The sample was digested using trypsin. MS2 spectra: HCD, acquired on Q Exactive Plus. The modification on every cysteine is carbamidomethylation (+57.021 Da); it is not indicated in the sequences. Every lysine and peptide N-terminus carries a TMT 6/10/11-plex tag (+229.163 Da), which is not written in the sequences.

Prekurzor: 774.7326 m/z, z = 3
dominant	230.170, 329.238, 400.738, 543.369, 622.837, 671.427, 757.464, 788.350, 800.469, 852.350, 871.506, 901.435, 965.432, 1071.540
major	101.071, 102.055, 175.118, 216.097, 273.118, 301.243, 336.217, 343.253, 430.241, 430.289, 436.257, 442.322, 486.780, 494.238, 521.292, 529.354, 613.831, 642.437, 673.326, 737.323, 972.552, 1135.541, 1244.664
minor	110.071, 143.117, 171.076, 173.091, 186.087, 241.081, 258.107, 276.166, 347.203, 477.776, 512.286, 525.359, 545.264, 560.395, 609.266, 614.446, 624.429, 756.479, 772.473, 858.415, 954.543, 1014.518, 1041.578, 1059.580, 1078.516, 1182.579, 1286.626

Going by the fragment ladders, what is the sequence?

The precursor's neutral mass is 2321.176 Da, given m/z 774.7326 and charge 3+.

y ladder, read from the C-terminal end, beginning with water plus a proton (19.018):
y1 175.118: +156.100 = R
y2 276.166: +101.048 = T
y3 347.203: +71.037 = A
y4 494.238: +147.035 = M(+15.99)
y5 609.266: +115.028 = D
y6 737.323: +128.057 = Q
y7 852.350: +115.027 = D
y8 965.432: +113.082 = L/I
y9 1078.516: +113.084 = L/I
y10 1135.541: +57.025 = G
Final y -> MH+: 1186.64 = residues left unassigned

b fragments, read from the N-terminus, starting with one proton (1.007):
b1 343.253: +342.246 = L/I with the terminal +229.16
b2 430.289: +87.036 = S
b3 543.369: +113.080 = L/I
b4 671.427: +128.058 = Q
b5 800.469: +129.042 = E
b6 871.506: +71.037 = A
b7 972.552: +101.046 = T
b8 1059.580: +87.028 = S
b10 1244.664: +185.084 = perhaps A + N, or G + Q (order unknown)

Joining the ladders at b 1059.580 and y 1135.541: 128.07 = Q

For the matched peptide, LSLQEATSQGIIDQDM(+15.99)ATR, the calculated mass is 2321.174 Da. The masses do not tell L from I, so that choice is not read from the ladders.

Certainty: 0.99
Annotated peaks: 101.071 = Imm-Q | 102.055 = Imm-E | 173.091 = AT internal | 175.118 = y1 | 186.087 = QG internal | 216.097 = SQ internal | 230.170 = cleaved tag | 258.107 = QE internal | 273.118 = SQG internal | 276.166 = y2 | 343.253 = b1 | 347.203 = y3 | 430.241 = y4-CH4SO | 430.289 = b2 | 494.238 = y4 | 525.359 = b3-H2O | 543.369 = b3 | 545.264 = y5-CH4SO | 609.266 = y5 | 671.427 = b4 | 673.326 = y6-CH4SO | 737.323 = y6 | 772.473 = a5 | 788.350 = y7-CH4SO | 800.469 = b5 | 852.350 = y7 | 871.506 = b6 | 901.435 = y8-CH4SO | 954.543 = b7-H2O | 965.432 = y8 | 972.552 = b7 | 1014.518 = y9-CH4SO | 1041.578 = b8-H2O | 1059.580 = b8 | 1071.540 = y10-CH4SO | 1078.516 = y9 | 1135.541 = y10 | 1244.664 = b10 | 1286.626 = y12-CH4SO